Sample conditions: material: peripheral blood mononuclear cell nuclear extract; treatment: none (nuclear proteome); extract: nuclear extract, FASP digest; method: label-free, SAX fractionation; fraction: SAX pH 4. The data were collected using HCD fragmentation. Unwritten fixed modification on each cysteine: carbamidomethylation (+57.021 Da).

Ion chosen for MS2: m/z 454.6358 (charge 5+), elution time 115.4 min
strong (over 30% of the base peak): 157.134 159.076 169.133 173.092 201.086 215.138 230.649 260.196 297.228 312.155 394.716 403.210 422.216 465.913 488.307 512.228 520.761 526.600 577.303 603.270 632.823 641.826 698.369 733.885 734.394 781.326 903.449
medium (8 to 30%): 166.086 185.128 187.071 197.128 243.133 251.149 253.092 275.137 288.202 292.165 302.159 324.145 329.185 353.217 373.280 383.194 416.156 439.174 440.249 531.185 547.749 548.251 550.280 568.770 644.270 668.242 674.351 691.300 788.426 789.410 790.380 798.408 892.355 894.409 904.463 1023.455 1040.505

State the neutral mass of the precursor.
From (m/z − 1.00728) × 5 we get 2268.143 Da.

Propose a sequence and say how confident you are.
#1 YKPVDAEALELHDYHDIIK (99%)

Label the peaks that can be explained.
y2 260.196
y3 373.280
y4 488.307
y6 788.426
y6^2 394.716
y7 903.449
y8 1040.505
y8^2 520.761
y9^2 577.303
y10^2 641.826
y11^2 698.369
y11^3 465.913
y12^2 733.885
y13^2 798.408
b2 292.165
b5^2 302.159
b6 674.351
y10-H2O^2 632.823
y13-H2O^2 789.410
b2-NH3 275.137
internal PVD 312.155
internal PVDA 383.194
internal HDY 416.156
internal KPVD 440.249
internal DYHD 531.185

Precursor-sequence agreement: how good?
The calculated value is m/z 454.6358, and the resulting error is 0.0 ppm.

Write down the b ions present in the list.
b2, b5 and b6.